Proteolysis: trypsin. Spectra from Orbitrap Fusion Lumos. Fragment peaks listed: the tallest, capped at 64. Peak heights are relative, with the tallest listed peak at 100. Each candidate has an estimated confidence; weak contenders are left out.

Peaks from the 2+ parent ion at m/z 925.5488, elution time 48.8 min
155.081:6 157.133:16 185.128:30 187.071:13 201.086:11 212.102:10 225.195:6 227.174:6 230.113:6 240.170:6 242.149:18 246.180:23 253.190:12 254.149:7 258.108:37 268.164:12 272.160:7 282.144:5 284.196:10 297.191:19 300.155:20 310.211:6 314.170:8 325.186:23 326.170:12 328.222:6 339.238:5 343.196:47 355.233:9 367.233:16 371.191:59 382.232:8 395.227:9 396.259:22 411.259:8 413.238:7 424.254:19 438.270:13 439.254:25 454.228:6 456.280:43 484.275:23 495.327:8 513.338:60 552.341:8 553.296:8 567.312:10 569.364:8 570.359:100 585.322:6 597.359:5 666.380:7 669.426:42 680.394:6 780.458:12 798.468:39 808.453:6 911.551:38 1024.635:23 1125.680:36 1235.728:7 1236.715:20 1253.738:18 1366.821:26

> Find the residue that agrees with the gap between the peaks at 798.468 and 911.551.
Observed difference: 113.083. Matching residue: leucine or isoleucine (L/I). Residue mass: 113.084.

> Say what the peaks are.
y6+ (570.359); y5+ (513.338); b4+ (371.191); a4+ (343.196); y9++ (456.280); y7+ (669.426); y8+ (798.468); y9+ (911.551); int(AEG) (258.108); y11+ (1125.680); b2+ (185.128); y13+ (1366.821); y10+ (1024.635); int(GPGI) (325.186); y2+ (246.180); b5+ (484.275); int(EGI) (300.155); y12-NH3+ (1236.715); y12+ (1253.738); int(LQ) (242.149); int(PGIV) (367.233); a2+ (157.133); int(EG) (187.071); int(PGI) (268.164); y8-H2O+ (780.458); int(AE) (201.086); int(GIL) (284.196); int(GPG) (212.102); int(ILQ) (355.233); b3+ (314.170); a6+ (569.364); int(VGP) (254.149); y12-H2O+ (1235.728); int(EGIL) (413.238); int(IL) (227.174); int(TLI) (328.222); int(QT) (230.113); int(GP) (155.081); int(TLI-H2O) (310.211); b8-H2O+ (808.453); int(EGI-H2O) (282.144); b6+ (597.359)

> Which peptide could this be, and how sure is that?
IAEGILQTLIEVGPGIVK
Estimated confidence: 0.99

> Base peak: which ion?
The ion y6+ accounts for m/z 570.359: the last 6 residues (GPGIVK), charge 1+.

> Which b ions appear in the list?
b2, b3, b4, b5 and b6.

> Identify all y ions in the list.
y2, y5, y6, y7, y8, y9, y10, y11, y12 and y13.

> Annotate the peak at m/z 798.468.
The peak at m/z 798.468 comes from y8+, that is, the last 8 residues (EVGPGIVK), charge 1+.